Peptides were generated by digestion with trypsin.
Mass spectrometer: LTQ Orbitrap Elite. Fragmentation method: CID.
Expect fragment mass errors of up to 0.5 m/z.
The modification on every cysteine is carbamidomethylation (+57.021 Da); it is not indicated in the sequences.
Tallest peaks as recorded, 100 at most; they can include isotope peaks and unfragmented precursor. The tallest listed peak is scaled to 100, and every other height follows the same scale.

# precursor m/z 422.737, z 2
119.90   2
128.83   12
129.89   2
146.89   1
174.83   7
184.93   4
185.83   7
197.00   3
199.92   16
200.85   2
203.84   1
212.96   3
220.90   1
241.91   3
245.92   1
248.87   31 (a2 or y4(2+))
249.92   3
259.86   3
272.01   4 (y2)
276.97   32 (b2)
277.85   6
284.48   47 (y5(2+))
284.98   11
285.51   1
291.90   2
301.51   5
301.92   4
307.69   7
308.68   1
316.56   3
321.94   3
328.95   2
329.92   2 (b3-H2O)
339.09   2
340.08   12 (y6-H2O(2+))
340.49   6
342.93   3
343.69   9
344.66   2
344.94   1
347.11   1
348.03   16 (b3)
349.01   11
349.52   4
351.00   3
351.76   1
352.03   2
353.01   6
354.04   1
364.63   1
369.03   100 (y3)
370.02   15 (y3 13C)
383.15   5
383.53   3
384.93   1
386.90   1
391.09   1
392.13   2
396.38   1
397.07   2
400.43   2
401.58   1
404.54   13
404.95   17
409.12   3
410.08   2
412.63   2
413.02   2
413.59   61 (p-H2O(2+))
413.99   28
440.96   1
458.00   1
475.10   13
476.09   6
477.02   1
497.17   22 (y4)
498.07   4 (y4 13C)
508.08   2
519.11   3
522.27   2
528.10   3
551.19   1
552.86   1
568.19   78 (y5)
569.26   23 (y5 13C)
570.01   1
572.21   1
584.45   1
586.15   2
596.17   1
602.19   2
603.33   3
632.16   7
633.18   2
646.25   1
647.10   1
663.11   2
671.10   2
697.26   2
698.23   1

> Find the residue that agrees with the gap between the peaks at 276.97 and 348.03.
Between the peaks lies a gap of 71.06, matching alanine (A), for which the residue mass is 71.04.

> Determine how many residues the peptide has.
Number of residues: 7.

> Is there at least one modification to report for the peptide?
Modifications to report: none.

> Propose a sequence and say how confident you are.
#1 FEAKPPR 99%